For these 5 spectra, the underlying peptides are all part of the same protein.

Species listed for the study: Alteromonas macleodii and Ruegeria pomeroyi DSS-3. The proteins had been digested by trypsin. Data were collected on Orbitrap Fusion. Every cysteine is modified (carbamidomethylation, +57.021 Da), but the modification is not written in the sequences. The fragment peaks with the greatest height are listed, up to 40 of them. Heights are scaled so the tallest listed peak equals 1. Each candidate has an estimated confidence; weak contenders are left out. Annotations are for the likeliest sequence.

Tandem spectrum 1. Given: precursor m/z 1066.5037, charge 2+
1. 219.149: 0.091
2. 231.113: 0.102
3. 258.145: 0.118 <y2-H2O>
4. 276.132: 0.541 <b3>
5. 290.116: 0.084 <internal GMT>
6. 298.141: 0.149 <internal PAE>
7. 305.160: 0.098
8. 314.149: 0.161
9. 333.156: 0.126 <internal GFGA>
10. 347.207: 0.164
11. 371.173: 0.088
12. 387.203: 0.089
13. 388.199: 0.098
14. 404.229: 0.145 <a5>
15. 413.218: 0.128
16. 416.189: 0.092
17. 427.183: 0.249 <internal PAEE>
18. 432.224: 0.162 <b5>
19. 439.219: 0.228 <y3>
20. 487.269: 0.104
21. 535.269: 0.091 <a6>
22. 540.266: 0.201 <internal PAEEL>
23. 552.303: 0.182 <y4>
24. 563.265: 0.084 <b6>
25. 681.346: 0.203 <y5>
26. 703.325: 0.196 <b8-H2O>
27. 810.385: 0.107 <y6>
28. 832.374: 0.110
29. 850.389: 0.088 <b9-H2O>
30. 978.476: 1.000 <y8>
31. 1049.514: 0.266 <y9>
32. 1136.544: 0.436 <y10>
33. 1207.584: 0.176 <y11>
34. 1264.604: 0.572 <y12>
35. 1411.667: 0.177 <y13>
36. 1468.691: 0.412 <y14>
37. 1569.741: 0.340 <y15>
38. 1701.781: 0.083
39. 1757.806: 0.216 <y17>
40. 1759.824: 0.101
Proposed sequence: AGFVGMTGFGASAPAEELYEK
Confidence: secure

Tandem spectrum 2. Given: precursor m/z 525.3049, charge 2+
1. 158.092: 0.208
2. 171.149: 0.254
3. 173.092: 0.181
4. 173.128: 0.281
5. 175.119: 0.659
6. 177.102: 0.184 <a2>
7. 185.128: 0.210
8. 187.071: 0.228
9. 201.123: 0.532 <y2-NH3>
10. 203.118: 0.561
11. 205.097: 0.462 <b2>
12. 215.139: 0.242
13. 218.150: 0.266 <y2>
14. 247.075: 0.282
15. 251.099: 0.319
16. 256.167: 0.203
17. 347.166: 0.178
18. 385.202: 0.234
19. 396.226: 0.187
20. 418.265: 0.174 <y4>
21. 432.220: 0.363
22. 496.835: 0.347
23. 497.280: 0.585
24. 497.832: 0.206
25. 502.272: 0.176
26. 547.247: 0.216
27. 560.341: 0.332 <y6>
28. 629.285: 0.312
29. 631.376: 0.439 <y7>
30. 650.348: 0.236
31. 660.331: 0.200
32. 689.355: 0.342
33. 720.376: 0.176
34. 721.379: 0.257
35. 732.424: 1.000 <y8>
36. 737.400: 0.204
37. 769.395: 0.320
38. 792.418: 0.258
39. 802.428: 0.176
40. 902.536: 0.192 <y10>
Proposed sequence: FGITAAATVAK
Confidence: secure

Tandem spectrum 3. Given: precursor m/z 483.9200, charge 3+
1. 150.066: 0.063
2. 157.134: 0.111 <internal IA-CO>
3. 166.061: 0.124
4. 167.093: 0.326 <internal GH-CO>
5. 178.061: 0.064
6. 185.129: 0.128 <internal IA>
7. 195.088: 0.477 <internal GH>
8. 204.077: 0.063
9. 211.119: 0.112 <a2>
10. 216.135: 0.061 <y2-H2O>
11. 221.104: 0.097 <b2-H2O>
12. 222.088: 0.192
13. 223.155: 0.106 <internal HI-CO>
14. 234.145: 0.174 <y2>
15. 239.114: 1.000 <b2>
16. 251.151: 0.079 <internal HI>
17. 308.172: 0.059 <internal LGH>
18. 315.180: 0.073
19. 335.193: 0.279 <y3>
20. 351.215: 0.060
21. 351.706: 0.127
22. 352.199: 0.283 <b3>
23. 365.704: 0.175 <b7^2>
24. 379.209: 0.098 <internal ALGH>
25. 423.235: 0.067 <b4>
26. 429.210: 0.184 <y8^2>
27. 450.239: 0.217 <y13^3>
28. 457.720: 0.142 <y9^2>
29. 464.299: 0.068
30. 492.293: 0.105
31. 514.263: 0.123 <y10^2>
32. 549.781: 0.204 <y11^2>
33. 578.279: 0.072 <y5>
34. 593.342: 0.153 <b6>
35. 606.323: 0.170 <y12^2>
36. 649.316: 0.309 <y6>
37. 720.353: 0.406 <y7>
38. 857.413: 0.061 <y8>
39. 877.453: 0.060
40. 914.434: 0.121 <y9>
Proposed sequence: THIALGHAAQDTSK
Confidence: secure

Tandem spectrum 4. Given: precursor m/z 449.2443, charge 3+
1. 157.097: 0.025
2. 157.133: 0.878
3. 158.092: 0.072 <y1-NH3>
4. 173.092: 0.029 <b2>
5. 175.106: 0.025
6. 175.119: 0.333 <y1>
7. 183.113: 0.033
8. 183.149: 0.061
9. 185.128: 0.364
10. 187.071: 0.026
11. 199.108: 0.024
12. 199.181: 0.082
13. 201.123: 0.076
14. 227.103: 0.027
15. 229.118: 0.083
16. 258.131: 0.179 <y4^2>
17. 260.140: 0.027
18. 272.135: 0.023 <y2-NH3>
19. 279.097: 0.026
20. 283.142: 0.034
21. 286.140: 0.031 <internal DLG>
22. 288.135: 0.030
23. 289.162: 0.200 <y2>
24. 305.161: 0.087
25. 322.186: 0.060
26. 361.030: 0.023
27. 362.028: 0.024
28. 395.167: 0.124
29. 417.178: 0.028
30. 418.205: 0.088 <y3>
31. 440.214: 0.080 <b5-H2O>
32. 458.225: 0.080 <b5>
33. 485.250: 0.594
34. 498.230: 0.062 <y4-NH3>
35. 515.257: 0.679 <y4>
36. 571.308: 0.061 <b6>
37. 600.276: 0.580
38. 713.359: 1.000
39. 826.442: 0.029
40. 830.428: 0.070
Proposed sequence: TADLGIFLPENR
Confidence: probable
Probable second peptide in the scan: ALLDYFR (2+, m/z 449.24): b2 185.128, y2 322.186, y3 485.250, y4 600.276, y5 713.359, y6 826.442

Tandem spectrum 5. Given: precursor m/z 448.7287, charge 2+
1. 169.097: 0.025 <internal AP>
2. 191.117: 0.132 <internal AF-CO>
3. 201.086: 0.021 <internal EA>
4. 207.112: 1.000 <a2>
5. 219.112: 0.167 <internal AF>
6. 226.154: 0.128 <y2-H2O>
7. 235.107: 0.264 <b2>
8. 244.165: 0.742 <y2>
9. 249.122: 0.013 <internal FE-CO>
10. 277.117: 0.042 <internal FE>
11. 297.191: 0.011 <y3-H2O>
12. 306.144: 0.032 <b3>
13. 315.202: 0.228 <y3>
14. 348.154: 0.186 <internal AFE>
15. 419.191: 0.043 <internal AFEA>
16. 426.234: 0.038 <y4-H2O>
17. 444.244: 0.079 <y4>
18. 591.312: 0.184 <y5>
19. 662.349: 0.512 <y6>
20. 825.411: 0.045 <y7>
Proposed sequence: AYAFEAPK
Confidence: secure

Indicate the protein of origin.
Transketolase (tkt, Q5LSA3, Ruegeria pomeroyi).

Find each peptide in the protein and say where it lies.
THIALGHAAQDTSK (250-263), AYAFEAPK (330-337), TADLGIFLPENR (392-403), AGFVGMTGFGASAPAEELYEK (636-656), FGITAAATVAK (657-667).

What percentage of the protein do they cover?
Coverage = 66/673 residues = 10%.